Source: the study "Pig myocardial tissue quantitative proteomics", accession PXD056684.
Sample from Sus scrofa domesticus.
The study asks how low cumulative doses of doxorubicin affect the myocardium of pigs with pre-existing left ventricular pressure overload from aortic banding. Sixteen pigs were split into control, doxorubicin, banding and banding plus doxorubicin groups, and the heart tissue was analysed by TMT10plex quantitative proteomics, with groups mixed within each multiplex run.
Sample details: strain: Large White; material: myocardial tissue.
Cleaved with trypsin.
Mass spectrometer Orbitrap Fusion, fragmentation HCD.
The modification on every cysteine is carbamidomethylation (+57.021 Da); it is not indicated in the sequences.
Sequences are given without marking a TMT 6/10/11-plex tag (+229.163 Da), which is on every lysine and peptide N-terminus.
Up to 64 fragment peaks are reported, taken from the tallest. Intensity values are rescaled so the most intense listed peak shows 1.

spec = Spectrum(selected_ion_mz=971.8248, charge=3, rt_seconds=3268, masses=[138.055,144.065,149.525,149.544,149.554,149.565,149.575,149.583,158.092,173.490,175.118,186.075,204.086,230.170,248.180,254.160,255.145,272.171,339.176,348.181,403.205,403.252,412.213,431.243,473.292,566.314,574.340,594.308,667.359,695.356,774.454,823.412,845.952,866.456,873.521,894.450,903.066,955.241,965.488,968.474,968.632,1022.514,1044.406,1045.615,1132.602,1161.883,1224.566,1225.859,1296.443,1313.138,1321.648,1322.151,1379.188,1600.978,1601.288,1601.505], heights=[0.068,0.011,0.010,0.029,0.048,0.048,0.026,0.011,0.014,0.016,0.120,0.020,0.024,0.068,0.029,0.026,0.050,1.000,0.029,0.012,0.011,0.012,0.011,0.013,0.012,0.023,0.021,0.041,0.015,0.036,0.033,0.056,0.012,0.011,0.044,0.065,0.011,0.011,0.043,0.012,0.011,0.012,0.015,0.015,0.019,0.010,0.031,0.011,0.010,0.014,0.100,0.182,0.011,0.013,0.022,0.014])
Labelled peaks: y1 +R 175.118; y2 +P 272.171; y7 1045.615; b3 +GGS 431.243; b4 +Y 594.308; b5 +T 695.356; b6 +Q 823.412; b7 +A 894.450; b8 +A 965.488; b9 +G 1022.514; b11 +SD 1224.566; b23^2 1321.648; y1-NH3 158.092; y2-H2O 254.160; y2-NH3 255.145; b23-NH3^2 1313.138; a3 403.252; a4 566.314; a5 667.359; a7 866.456; internal KD 473.292; internal TKD 574.340; cleaved tag 230.170; b23^2 iso1 1322.151
Likeliest peptide: GGSYTQAAGSDSAQGSDVSLTKDPR (high)
Chemical formula: C115[13C]8H199N33[15N]2O46
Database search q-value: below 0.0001
Observed mass: 2912.453 Da
Residues the ladder does not order: G1-S3, S10-D11, S12-V18, S19-D23